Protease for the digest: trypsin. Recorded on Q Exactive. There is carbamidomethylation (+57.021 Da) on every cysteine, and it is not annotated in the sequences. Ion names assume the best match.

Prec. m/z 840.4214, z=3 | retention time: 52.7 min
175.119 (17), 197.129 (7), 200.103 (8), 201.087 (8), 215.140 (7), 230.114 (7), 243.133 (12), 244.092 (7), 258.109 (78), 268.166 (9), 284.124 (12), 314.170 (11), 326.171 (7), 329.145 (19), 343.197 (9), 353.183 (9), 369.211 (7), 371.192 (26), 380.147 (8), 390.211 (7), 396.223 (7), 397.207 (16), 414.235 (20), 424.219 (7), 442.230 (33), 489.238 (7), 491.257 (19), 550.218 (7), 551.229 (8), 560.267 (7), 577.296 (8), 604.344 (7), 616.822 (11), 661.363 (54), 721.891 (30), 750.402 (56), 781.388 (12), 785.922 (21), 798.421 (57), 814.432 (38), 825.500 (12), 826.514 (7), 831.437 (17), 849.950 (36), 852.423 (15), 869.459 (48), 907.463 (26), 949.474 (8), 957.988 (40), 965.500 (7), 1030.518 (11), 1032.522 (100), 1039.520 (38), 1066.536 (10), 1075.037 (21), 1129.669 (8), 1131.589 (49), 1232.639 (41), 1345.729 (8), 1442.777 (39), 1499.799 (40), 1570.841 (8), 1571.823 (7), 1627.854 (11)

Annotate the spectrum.
175.119 [y1] | 390.211 [y3] | 491.257 [y4] | 604.344 [y5] | 661.363 [y6] | 798.421 [y7] | 869.459 [y8] | 1032.522 [y9] | 1131.589 [y10] | 1232.639 [y11] | 616.822 [y11++] | 1345.729 [y12] | 1442.777 [y13] | 721.891 [y13++] | 1499.799 [y14] | 750.402 [y14++] | 1570.841 [y15] | 785.922 [y15++] | 1627.854 [y16] | 814.432 [y16++] | 849.950 [y17++] | 907.463 [y18++] | 957.988 [y19++] | 1039.520 [y20++] | 1075.037 [y21++] | 258.109 [b3] | 371.192 [b4] | 442.230 [b5] | 781.388 [y7-NH3] | 1030.518 [y20-H2O++] | 353.183 [b4-H2O] | 424.219 [b5-H2O] | 230.114 [a3] | 343.197 [a4] | 414.235 [a5] | 197.129 [int LT-H2O] | 200.103 [int AGA] | 201.087 [int AE] | 215.140 [int LT] | 243.133 [int EL] | 244.092 [int DAG] | 268.166 [int GPL] | 314.170 [int AEL] | 369.211 [int GPLT] | 380.147 [int YTD]

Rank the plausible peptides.
GAELAYTDAGAGPLTVYAHGLTQSR, near certain, 99%